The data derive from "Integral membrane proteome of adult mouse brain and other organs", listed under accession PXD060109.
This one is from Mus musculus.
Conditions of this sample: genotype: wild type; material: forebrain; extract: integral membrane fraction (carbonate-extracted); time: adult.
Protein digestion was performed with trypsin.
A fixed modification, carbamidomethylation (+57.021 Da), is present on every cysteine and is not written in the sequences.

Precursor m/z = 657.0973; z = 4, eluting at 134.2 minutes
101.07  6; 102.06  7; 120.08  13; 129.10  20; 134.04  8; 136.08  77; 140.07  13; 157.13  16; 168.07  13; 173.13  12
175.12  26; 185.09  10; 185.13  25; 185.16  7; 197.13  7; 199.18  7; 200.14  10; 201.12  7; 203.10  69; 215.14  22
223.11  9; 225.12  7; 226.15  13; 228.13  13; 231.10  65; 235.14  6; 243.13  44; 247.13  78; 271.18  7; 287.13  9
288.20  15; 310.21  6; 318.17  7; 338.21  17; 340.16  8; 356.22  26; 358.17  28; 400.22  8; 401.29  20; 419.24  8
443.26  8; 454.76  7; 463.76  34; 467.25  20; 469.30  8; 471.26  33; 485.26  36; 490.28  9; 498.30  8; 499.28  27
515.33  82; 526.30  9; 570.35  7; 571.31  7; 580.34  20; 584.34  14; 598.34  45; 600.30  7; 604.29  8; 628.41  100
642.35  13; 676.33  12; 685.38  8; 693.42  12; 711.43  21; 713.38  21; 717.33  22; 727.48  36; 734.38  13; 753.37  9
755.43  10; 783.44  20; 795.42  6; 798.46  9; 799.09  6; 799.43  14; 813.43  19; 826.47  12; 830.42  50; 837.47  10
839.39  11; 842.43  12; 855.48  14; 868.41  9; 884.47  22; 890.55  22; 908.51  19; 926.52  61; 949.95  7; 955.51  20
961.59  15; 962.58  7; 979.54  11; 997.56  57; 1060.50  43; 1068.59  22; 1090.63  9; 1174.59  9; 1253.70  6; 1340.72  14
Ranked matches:
- TEISFRPNDPKSYEAYVLNIIR	almost certain, 99%
Monoisotopic mass: 2624.3599 Da
Precursor error: +0.1 ppm
Matched intensity: 38%
Cleavages seen: 15 of 21
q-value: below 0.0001
Source protein: Sodium/potassium-transporting ATPase subunit beta-1 (Atp1b1, P14094)
Residues: 86-107
Protein's organism: Mus musculus
Observed mass: 2624.360 Da
Order taken from the database: T1-E2, I3-R6, P7-D9
Labelled peaks:
m/z 102.06: imm(E)
m/z 120.08: imm(F)
m/z 136.08: imm(Y)
m/z 175.12: y1+
m/z 203.10: a2+
m/z 231.10: b2+
m/z 271.18: y2-NH3+
m/z 288.20: y2+
m/z 401.29: y3+
m/z 490.28: y12+++
m/z 498.30: y4-NH3+
m/z 515.33: y4+
m/z 628.41: y5+
m/z 676.33: PKSYEA internal
m/z 727.48: y6+
m/z 734.38: b6+
m/z 783.44: y13++
m/z 799.09: y20+++
m/z 799.43: y20+++ isotope
m/z 813.43: b7-H2O+
m/z 868.41: b15++
m/z 890.55: y7+
m/z 949.95: b16++
m/z 961.59: y8+
m/z 1060.50: b9+
m/z 1090.63: y9+
m/z 1253.70: y10+
m/z 1340.72: y11+